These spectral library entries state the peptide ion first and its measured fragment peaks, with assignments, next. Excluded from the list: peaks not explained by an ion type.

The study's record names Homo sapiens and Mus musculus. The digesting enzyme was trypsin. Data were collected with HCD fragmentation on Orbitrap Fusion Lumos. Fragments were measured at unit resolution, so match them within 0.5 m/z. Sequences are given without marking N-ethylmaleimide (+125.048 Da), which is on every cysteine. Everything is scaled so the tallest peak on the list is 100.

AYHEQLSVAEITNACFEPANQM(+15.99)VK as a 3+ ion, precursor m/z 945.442
147.1 <17.39> <y1>; 372.2 <28.79> <b3>; 393.2 <31.03> <y3>; 402.4 <48.71> <y7^2>; 521.4 <31.51> <y4>; 629.3 <45.86> <b5>; 630.3 <16.82> <b5 13C>; 671.7 <36.61> <b12^2>; 688.4 <15.13> <y6-H2O>; 706.3 <29.39> <y6>;
742.4 <49.72> <b6>; 743.2 <17.15> <b6 13C>; 755.5 <18.76> <b14-H2O^2>; 764.5 <55.24> <b14^2>; 785.4 <15.97> <y7-H2O>; 803.4 <100.00> <y7>; 829.4 <39.74> <b7>; 869.5 <23.90> <b15-H2O^2>; 910.5 <42.53> <b8-H2O>; 915.4 <26.29> <y8-NH3>;
928.5 <43.95> <b8>; 929.5 <15.32> <b8 13C>; 932.5 <31.99> <y8>; 933.4 <21.24> <y8 13C>; 999.5 <51.20> <b9>; 1000.6 <24.17> <b9 13C>; 1079.5 <30.36> <y9>; 1128.6 <97.70> <b10>; 1129.5 <63.89> <b10 13C>; 1241.6 <36.78> <b11>;
1242.6 <19.71> <b11 13C>; 1307.6 <29.62> <y10>; 1527.7 <16.50> <b14>; 1528.7 <15.31> <b14 13C>
How sure: 99%

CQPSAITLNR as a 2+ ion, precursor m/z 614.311
157.2 <8.32> <y1-H2O>; 175.2 <18.68> <y1>; 201.1 <25.51> <a1>; 272.1 <7.63> <y2-NH3>; 289.2 <14.26> <y2>; 329.1 <8.64> <a2>; 357.2 <31.59> <b2>; 358.1 <7.14> <b2 13C>; 402.3 <15.65> <y3>; 436.5 <48.83> <y8^2>;
503.3 <69.97> <y4>; 504.3 <18.59> <y4 13C>; 523.2 <13.06> <b4-H2O>; 594.2 <12.66> <b5-H2O>; 605.4 <12.22> <prec-H2O^2>; 616.4 <50.44> <y5>; 617.4 <23.93> <y5 13C>; 687.5 <25.37> <y6>; 774.4 <32.98> <y7>; 775.5 <19.02> <y7 13C>;
808.4 <6.15> <b7-H2O>; 853.5 <9.36> <y8-H2O>; 871.5 <100.00> <y8>; 872.5 <65.19> <y8 13C>
How sure: 99%

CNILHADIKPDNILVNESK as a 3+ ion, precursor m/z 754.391
147.1 <16.70> <y1>; 234.2 <59.10> <y2>; 315.1 <11.42> <a2>; 343.1 <37.16> <b2>; 363.1 <9.65> <y3>; 428.2 <18.18> <a3>; 456.2 <28.98> <b3>; 457.2 <12.04> <b3 13C>; 477.2 <28.63> <y4>; 564.9 <81.41> <y10^2>;
576.3 <21.50> <y5>; 629.1 <16.66> <y11^2>; 673.3 <13.81> <b11^2>; 689.4 <64.42> <y6>; 690.3 <22.22> <y6 13C>; 706.4 <22.42> <b5>; 743.0 <14.20> <y13^2>; 748.5 <13.85> <prec-H2O^3>; 777.3 <17.35> <b6>; 778.5 <35.02> <y14^2>;
802.4 <18.58> <y7>; 847.2 <58.34> <y15^2>; 892.4 <93.63> <b7>; 893.5 <50.20> <b7 13C>; 903.7 <24.57> <y16^2>; 916.5 <20.45> <y8>; 917.5 <9.35> <y8 13C>; 977.5 <15.85> <a8>; 1005.5 <66.85> <b8>; 1006.5 <41.69> <b8 13C>;
1014.7 <13.44> <b17^2>; 1031.5 <20.17> <y9>; 1128.6 <100.00> <y10>; 1129.6 <56.14> <y10 13C>; 1133.6 <30.63> <b9>; 1134.6 <22.40> <b9 13C>
How sure: 99%